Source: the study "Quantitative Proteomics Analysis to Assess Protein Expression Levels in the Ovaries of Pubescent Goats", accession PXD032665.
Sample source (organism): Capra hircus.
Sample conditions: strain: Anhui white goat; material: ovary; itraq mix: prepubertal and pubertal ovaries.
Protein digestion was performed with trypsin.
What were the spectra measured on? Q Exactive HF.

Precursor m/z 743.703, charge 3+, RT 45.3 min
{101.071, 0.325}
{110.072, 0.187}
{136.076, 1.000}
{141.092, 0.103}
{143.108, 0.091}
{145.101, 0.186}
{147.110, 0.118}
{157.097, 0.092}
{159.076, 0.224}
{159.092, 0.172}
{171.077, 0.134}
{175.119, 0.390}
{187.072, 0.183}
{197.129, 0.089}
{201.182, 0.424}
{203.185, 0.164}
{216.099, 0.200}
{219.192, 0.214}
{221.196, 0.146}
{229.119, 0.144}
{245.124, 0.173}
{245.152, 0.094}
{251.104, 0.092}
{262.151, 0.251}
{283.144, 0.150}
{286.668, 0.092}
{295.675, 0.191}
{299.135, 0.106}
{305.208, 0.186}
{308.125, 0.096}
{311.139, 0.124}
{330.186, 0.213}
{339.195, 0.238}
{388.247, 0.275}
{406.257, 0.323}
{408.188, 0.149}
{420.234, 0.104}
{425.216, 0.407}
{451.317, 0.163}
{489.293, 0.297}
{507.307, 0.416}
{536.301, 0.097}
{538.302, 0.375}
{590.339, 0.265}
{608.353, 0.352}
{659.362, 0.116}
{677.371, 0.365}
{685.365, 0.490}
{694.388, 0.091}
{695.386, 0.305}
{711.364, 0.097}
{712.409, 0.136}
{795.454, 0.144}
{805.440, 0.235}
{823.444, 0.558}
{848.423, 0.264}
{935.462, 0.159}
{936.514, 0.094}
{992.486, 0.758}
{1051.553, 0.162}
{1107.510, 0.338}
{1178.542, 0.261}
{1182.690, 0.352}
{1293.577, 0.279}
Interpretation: (itraq8)-TTTSQLDADGSYFLYSR (0.99)
Elemental formula: C91[13C]7H149N24[15N]O34
Calculated mass: 2228.0904 Da
Share of listed intensity explained: 69%
Annotated peaks: 101.071 -> Imm-Q, 136.076 -> Imm-Y, 159.076 -> int(DA-CO), 175.119 -> y_1+, 187.072 -> int(DA), 216.099 -> int(SQ), 229.119 -> int(LD), 245.124 -> y_2-NH3+, 251.104 -> int(SY), 262.151 -> y_2+, 283.144 -> int(YF-CO), 308.125 -> int(GSY), 311.139 -> int(YF), 406.257 -> b_1+, 408.188 -> y_3-NH3+, 425.216 -> y_3+, 489.293 -> b_2-H2O+, 507.307 -> b_2+, 538.302 -> y_4+, 590.339 -> b_3-H2O+, 608.353 -> b_3+, 677.371 -> b_4-H2O+, 685.365 -> y_5+, 695.386 -> b_4+, 795.454 -> a_5+, 805.440 -> b_5-H2O+, 823.444 -> b_5+, 848.423 -> y_6+, 935.462 -> y_7+, 936.514 -> b_6+, 992.486 -> y_8+, 1051.553 -> b_7+, 1107.510 -> y_9+, 1178.542 -> y_10+, 1293.577 -> y_11+